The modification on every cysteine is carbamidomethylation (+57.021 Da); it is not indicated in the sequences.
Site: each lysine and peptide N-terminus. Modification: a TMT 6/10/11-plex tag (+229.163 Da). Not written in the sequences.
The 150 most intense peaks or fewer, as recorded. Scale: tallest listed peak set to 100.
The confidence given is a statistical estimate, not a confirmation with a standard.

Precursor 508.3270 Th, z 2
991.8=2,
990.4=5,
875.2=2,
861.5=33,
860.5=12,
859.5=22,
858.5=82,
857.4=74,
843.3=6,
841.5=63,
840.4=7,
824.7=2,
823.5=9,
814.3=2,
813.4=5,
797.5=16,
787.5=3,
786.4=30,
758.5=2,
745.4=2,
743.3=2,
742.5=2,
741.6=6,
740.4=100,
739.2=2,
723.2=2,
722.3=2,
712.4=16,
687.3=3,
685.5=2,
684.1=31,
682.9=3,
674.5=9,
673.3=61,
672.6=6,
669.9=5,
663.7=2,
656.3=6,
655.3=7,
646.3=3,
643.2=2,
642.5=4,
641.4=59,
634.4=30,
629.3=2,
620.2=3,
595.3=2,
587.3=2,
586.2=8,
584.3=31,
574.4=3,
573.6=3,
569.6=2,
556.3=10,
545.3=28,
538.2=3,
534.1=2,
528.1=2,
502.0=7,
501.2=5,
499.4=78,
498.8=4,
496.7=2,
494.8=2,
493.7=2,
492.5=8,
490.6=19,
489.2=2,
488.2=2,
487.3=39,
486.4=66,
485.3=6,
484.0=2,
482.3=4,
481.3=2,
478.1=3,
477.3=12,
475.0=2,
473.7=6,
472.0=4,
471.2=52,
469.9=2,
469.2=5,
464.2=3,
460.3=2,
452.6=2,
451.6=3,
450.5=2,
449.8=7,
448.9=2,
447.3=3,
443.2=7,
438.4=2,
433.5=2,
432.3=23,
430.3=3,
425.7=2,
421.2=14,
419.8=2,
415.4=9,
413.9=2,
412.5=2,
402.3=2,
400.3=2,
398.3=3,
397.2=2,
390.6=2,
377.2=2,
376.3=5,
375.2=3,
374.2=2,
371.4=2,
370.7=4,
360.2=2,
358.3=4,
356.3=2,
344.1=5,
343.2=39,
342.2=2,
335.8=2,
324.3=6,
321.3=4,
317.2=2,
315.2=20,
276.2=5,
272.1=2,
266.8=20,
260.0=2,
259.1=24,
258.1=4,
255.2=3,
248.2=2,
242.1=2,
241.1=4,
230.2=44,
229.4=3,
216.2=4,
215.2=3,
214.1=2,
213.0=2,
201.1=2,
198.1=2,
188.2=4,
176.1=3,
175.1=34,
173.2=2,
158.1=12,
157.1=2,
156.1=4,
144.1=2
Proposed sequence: LQIGVTR
Match probability: 0.99
PTMs: only the fixed ones
Monoisotopic mass: 1014.6389 Da
Mass error: +0.6 ppm
Intensity explained: 42%
Cleavages seen: 6 of 6
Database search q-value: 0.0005
Protein: peptidylprolyl isomerase (PAPYR_3226, A0ABQ8UN35)
Location: 33-39
Taxon: Paratrimastix pyriformis
Neutral mass: 1014.639 Da
Residues whose order the peaks leave open: none
Interpreted peaks: 158.1 -> y1-NH3, 175.1 -> y1, 258.1 -> y2-H2O, 259.1 -> y2-NH3, 276.2 -> y2, 315.2 -> a1, 343.2 -> b1, 375.2 -> y3, 432.3 -> y4, 471.2 -> b2, 472.0 -> b2 isotope, 499.4 -> parent-H2O++, 545.3 -> y5, 556.3 -> a3, 584.3 -> b3, 641.4 -> b4, 642.5 -> b4 isotope, 673.3 -> y6, 740.4 -> b5, 741.6 -> b5 isotope, 823.5 -> b6-H2O, 841.5 -> b6

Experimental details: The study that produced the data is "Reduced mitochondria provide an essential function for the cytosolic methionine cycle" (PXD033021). Sample from Paratrimastix pyriformis. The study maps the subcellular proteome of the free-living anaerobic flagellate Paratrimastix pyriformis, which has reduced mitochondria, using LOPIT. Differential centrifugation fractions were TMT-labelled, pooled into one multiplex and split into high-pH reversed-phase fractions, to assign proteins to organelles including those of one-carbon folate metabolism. Recorded for this sample: material: cells; tmt channels: differential centrifugation subcellular fractions (LOPIT). Proteolysis was carried out with trypsin. Spectra from Orbitrap Fusion, fragmentation method CID. Low-resolution MS/MS; allow 0.5 m/z on fragment masses.